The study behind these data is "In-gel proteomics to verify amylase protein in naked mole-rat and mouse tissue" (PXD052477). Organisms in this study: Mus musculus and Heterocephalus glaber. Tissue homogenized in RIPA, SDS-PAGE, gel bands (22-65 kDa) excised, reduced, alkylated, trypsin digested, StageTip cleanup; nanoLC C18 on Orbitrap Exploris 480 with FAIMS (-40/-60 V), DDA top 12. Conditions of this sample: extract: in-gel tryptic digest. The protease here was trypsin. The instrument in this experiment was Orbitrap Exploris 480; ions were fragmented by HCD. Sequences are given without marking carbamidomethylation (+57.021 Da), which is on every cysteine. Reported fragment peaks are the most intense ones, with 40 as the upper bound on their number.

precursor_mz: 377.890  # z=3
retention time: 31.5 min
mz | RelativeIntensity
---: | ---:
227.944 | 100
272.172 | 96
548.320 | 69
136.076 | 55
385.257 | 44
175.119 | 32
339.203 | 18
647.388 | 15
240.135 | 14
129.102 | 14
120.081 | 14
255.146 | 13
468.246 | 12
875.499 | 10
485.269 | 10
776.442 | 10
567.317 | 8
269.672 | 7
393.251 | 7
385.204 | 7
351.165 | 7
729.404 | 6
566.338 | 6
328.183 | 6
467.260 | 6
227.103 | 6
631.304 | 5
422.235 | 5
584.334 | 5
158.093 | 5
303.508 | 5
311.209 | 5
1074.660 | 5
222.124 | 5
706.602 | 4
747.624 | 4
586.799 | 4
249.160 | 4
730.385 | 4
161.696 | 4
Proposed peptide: QKVEVYLPR (prob. 0.99)
Modifications: none
Molecular formula: C52H86N14O14
Residues whose order the peaks leave open: Q1-K2, V3-E4
Matched peaks:
mz,ion
120.08,b2-H2O++
136.08,imm Y
158.09,y1-NH3
175.12,y1
240.14,b2-NH3
255.15,y2-NH3
272.17,y2
339.20,b3-NH3
385.26,y3
422.24,b7-NH3++
467.26,b4-H2O
468.25,b4-NH3
485.27,b4
548.32,y4
567.32,b5-NH3
647.39,y5
730.39,b6-NH3
875.50,y7